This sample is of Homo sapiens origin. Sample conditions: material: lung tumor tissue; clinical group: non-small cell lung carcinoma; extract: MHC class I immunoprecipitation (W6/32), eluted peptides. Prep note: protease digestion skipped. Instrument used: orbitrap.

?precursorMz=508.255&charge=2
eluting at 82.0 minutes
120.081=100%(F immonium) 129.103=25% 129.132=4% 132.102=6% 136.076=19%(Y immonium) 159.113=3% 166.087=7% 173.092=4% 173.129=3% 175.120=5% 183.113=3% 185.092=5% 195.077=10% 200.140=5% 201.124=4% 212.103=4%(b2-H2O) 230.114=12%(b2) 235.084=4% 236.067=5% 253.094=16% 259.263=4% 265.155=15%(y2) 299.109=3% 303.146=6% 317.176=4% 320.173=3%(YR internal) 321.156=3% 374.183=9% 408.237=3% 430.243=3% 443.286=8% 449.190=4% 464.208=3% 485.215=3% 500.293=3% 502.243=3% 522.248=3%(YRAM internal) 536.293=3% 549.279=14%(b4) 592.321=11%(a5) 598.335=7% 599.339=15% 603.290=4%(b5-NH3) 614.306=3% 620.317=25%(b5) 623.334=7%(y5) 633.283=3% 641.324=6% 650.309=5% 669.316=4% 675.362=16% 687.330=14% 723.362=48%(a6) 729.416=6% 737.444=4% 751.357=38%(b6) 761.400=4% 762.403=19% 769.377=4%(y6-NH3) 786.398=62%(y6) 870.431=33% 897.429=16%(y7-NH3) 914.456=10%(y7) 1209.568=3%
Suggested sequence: TQYRAMFV (high, 99%)
Formula: C46H70N12O12S | Monoisotopic mass: 1014.4957 Da | Bonds covered: 6 of 7 | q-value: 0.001 | Source protein: E2F-associated phosphoprotein (EAPP, Q56P03) | Location: 200-207 | Order not shown by the fragments: F7-V8